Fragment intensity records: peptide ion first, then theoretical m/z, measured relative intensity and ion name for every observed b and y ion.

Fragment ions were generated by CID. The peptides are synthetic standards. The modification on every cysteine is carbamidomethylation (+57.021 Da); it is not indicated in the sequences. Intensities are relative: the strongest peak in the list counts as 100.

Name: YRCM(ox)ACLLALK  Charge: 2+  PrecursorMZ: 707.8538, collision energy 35
mz:260.197 int:9 = y2;
mz:331.234 int:14 = y3;
mz:444.318 int:9 = y4;
mz:486.198 int:5 = b7²⁺;
mz:542.740 int:14 = b8²⁺;
mz:557.402 int:5 = y5;
mz:578.259 int:32 = b9²⁺;
mz:626.322 int:9 = y10²⁺;
mz:627.238 int:9 = b4;
mz:634.801 int:14 = b10²⁺;
mz:698.275 int:100 = b5;
mz:971.390 int:9 = b7;
mz:1084.474 int:27 = b8;
mz:1095.536 int:5 = y9;
mz:1155.511 int:36 = b9;
mz:1268.595 int:36 = b10

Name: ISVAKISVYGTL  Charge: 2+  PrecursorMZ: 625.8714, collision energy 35
mz:201.123 int:4 = b2;
mz:233.150 int:4 = y2;
mz:290.171 int:12 = y3;
mz:300.192 int:2 = b3;
mz:350.224 int:9 = b7²⁺;
mz:371.229 int:10 = b4;
mz:440.761 int:9 = y8²⁺;
mz:453.234 int:43 = y4;
mz:476.279 int:2 = y9²⁺;
mz:481.289 int:3 = b9²⁺;
mz:499.324 int:18 = b5;
mz:509.800 int:10 = b10²⁺;
mz:525.813 int:26 = y10²⁺;
mz:552.303 int:35 = y5;
mz:560.324 int:100 = b11²⁺;
mz:569.329 int:41 = y11²⁺;
mz:612.408 int:25 = b6;
mz:639.335 int:11 = y6;
mz:699.440 int:21 = b7;
mz:752.419 int:16 = y7;
mz:798.508 int:96 = b8;
mz:880.514 int:28 = y8;
mz:951.551 int:32 = y9;
mz:961.572 int:47 = b9;
mz:1018.593 int:19 = b10;
mz:1050.619 int:22 = y10;
mz:1119.641 int:14 = b11;
mz:1137.651 int:11 = y11

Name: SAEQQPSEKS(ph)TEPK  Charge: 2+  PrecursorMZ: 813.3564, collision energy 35
mz:244.166 int:32 = y2;
mz:288.119 int:8 = b3;
mz:373.208 int:1 = y3;
mz:416.178 int:15 = b4;
mz:474.256 int:26 = y4;
mz:493.233 int:3 = b9²⁺;
mz:544.236 int:82 = b5;
mz:627.256 int:5 = b11²⁺;
mz:641.254 int:10 = y5;
mz:669.800 int:6 = y11²⁺;
mz:691.777 int:8 = b12²⁺;
mz:728.321 int:8 = b7;
mz:734.322 int:40 = y12²⁺;
mz:740.304 int:10 = b13²⁺;
mz:769.349 int:36 = y6;
mz:857.364 int:36 = b8;
mz:898.392 int:4 = y7;
mz:985.424 int:68 = y8;
mz:1082.477 int:100 = y9;
mz:1152.457 int:4 = b10;
mz:1253.505 int:4 = b11;
mz:1382.547 int:95 = b12

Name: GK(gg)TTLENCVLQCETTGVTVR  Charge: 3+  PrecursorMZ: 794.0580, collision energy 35
mz:266.166 int:1 = y5²⁺;
mz:274.187 int:8 = y2;
mz:300.167 int:7 = b2;
mz:367.214 int:3 = y7²⁺;
mz:372.698 int:6 = b6²⁺;
mz:375.235 int:82 = y3;
mz:401.214 int:13 = b3;
mz:429.719 int:4 = b7²⁺;
mz:431.735 int:1 = y8²⁺;
mz:474.303 int:33 = y4;
mz:502.262 int:25 = b4;
mz:509.735 int:6 = b8²⁺;
mz:511.750 int:32 = y9²⁺;
mz:531.325 int:93 = y5;
mz:559.269 int:25 = b9²⁺;
mz:575.780 int:36 = y10²⁺;
mz:615.346 int:52 = b5;
mz:632.373 int:100 = y6;
mz:679.840 int:55 = b11²⁺;
mz:681.856 int:3 = y12²⁺;
mz:733.420 int:79 = y7;
mz:744.389 int:61 = b6;
mz:759.856 int:38 = b12²⁺;
mz:761.871 int:61 = y13²⁺;
mz:818.893 int:16 = y14²⁺;
mz:824.377 int:26 = b13²⁺;
mz:858.432 int:15 = b7;
mz:862.463 int:53 = y8;
mz:874.901 int:20 = b14²⁺;
mz:883.414 int:32 = y15²⁺;
mz:925.425 int:30 = b15²⁺;
mz:939.956 int:9 = y16²⁺;
mz:990.480 int:15 = y17²⁺;
mz:1003.470 int:53 = b17²⁺;
mz:1018.462 int:26 = b8;
mz:1022.494 int:86 = y9;
mz:1041.004 int:10 = y18²⁺;
mz:1053.993 int:19 = b18²⁺;
mz:1103.528 int:37 = b19²⁺;
mz:1117.531 int:42 = b9;
mz:1150.552 int:39 = y10;
mz:1162.073 int:3 = y19²⁺;
mz:1230.615 int:38 = b10;
mz:1263.636 int:20 = y11;
mz:1358.673 int:20 = b11;
mz:1362.705 int:4 = y12;
mz:1518.704 int:1 = b12;
mz:1636.778 int:1 = y14

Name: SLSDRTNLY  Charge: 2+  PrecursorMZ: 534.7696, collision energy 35
mz:182.081 int:43 = y1;
mz:201.123 int:24 = b2;
mz:280.145 int:1 = b5²⁺;
mz:288.155 int:3 = b3;
mz:295.165 int:27 = y2;
mz:330.669 int:1 = b6²⁺;
mz:333.682 int:1 = y5²⁺;
mz:387.691 int:6 = b7²⁺;
mz:403.182 int:5 = b4;
mz:409.208 int:3 = y3;
mz:434.712 int:54 = y7²⁺;
mz:444.233 int:62 = b8²⁺;
mz:491.254 int:5 = y8²⁺;
mz:510.256 int:5 = y4;
mz:559.283 int:7 = b5;
mz:660.331 int:7 = b6;
mz:666.357 int:5 = y5;
mz:774.374 int:40 = b7;
mz:781.384 int:9 = y6;
mz:868.416 int:100 = y7;
mz:887.458 int:91 = b8

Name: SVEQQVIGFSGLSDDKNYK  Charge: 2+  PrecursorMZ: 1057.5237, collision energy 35
mz:424.219 int:8 = y3;
mz:444.209 int:3 = b4;
mz:520.256 int:1 = y9²⁺;
mz:552.314 int:16 = y4;
mz:572.267 int:6 = b5;
mz:637.307 int:4 = y11²⁺;
mz:665.817 int:1 = y12²⁺;
mz:667.341 int:19 = y5;
mz:671.336 int:13 = b6;
mz:722.359 int:3 = y13²⁺;
mz:771.894 int:3 = y14²⁺;
mz:782.368 int:7 = y6;
mz:784.420 int:10 = b7;
mz:835.923 int:5 = y15²⁺;
mz:841.441 int:5 = b8;
mz:869.400 int:22 = y7;
mz:899.952 int:7 = y16²⁺;
mz:902.939 int:2 = b17²⁺;
mz:964.473 int:14 = y17²⁺;
mz:982.484 int:11 = y8;
mz:984.471 int:9 = b18²⁺;
mz:988.510 int:11 = b9;
mz:1014.008 int:5 = y18²⁺;
mz:1039.505 int:44 = y9;
mz:1075.542 int:3 = b10;
mz:1126.537 int:42 = y10;
mz:1132.563 int:1 = b11;
mz:1245.647 int:5 = b12;
mz:1273.606 int:19 = y11;
mz:1330.627 int:100 = y12;
mz:1332.679 int:20 = b13;
mz:1443.711 int:52 = y13;
mz:1447.706 int:4 = b14;
mz:1542.780 int:15 = y14;
mz:1562.733 int:5 = b15;
mz:1670.838 int:4 = y15;
mz:1690.828 int:2 = b16;
mz:1804.871 int:3 = b17;
mz:1967.935 int:2 = b18

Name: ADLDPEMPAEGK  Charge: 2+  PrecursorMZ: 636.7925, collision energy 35
mz:187.071 int:1 = b2;
mz:204.134 int:3 = y2;
mz:300.155 int:6 = b3;
mz:333.177 int:1 = y3;
mz:415.182 int:43 = b4;
mz:429.705 int:28 = y8²⁺;
mz:487.218 int:6 = y9²⁺;
mz:501.267 int:31 = y5;
mz:512.235 int:2 = b5;
mz:543.760 int:9 = y10²⁺;
mz:601.274 int:2 = y11²⁺;
mz:761.350 int:3 = y7;
mz:772.318 int:23 = b7;
mz:858.403 int:100 = y8;
mz:940.408 int:1 = b9;
mz:973.430 int:17 = y9;
mz:1069.451 int:8 = b10;
mz:1086.514 int:2 = y10